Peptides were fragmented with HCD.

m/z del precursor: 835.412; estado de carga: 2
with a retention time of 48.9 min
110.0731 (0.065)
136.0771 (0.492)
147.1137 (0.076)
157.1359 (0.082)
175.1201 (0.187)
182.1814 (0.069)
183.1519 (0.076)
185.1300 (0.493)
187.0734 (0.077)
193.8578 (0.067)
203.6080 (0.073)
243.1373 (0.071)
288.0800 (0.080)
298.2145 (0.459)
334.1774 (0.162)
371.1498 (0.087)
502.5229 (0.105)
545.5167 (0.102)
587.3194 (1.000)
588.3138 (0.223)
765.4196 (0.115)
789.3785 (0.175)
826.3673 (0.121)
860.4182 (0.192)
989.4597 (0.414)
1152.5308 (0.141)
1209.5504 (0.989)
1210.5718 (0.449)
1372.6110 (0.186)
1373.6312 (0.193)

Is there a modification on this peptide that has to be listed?
No, nothing to report.

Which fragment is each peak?
175.12 -> y1 +R; 587.32 -> y5; 789.38 -> y7 +SD; 860.42 -> y8 +A; 989.46 -> y9 +E; 1152.53 -> y10 +Y; 1209.55 -> y11 +G; 1372.61 -> y12 +Y; 185.13 -> b2 +LA; 298.21 -> b3 +L; 157.14 -> a2; 334.18 -> int. LYG; 136.08 -> Imm-Y

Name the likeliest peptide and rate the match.
LALYGYEASDPISDR
Posterior probability: 0.99
Other contenders: none in contention